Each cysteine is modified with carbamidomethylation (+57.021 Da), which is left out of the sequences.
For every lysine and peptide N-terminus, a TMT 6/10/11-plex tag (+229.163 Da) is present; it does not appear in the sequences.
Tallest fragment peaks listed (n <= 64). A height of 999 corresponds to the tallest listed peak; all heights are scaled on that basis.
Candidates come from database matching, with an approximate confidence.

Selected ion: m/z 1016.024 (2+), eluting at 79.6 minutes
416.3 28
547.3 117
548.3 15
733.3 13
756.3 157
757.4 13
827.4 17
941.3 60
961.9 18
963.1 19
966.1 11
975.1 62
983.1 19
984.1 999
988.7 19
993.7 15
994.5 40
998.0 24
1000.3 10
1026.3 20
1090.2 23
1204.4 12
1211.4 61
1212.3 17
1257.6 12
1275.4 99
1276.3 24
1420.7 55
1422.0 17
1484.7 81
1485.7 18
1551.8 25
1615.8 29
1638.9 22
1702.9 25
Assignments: y5 at 547.3, y7 +AN[Deamidated] at 733.3, y12 at 1275.4, y15 +PQD at 1615.8, y16 +S at 1702.9, b2 +VS at 416.3, b5 +PQD at 756.3, b6 +A at 827.4, b7 +N at 941.3, b12 at 1484.7, y5 isotope at 548.3, b5 isotope at 757.4, y12 isotope at 1276.3, b12 isotope at 1485.7
Assignment: VSPQDANPLM[Oxidation]AN[Deamidated]GTLTR
Assignment confidence: probable, 95%
Modified residues: oxidation on M10 and deamidation on N12 | Share of listed intensity explained: 32% | Bond coverage: 7 of 16 | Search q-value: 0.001 | Taxon: Homo sapiens | Neutral mass: 2030.033 Da

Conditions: Material from Homo sapiens was analysed. Sample conditions: run type: fraction series; material: hiPSC-derived pancreatic endocrine cells and adult pancreatic islets (mixed in TMT pool); extract: basic pH reversed-phase peptide fraction. Peptides were produced with trypsin as the protease. Which instrument and fragmentation? Orbitrap Fusion and CID. Fragments were measured at unit resolution, so match them within 0.5 m/z.